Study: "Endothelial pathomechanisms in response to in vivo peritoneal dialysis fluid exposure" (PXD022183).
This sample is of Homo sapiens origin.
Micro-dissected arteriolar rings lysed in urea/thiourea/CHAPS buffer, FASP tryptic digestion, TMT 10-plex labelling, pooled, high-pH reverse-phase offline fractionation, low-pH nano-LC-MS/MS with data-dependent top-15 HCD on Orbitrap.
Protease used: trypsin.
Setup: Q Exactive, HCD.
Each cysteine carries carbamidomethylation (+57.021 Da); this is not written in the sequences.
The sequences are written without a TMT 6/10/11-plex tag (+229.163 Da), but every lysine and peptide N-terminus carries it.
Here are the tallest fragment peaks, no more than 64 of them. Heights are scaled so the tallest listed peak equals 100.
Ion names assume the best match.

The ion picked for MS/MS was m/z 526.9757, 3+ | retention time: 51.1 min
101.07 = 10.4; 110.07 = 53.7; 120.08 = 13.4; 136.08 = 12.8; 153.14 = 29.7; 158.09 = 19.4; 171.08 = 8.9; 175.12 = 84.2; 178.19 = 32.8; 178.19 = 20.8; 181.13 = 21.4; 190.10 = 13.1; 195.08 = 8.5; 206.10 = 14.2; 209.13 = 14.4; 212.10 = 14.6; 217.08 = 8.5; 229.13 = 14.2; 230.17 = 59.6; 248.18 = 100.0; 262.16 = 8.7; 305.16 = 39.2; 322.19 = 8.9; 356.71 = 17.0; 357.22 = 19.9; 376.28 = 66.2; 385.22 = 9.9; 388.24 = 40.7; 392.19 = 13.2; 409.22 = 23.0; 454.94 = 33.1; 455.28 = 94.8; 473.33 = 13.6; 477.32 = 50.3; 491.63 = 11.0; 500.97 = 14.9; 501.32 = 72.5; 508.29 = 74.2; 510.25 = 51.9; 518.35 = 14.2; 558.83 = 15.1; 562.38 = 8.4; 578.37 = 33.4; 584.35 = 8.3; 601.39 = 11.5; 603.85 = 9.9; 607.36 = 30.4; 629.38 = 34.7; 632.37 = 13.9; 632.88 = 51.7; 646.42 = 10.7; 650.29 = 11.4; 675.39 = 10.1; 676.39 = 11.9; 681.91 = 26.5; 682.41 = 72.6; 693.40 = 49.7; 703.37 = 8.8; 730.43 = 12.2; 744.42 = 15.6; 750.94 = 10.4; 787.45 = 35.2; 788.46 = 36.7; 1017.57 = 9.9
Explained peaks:
376.28,y1
477.32,y2
578.37,y3
693.40,y4
388.24,b2
501.32,b3
629.38,b4
730.43,b5
787.45,b6
675.39,y4-H2O
473.33,a3
601.39,a4
101.07,imm. Q
230.17,whole tag
Proposed peptide: GTIQTGVDTTK
ID confidence: 0.99
PTMs: only the fixed ones; Monoisotopic mass: 1577.9030 Da; Bond coverage: 9 of 10; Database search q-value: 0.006; Neutral mass: 1577.905 Da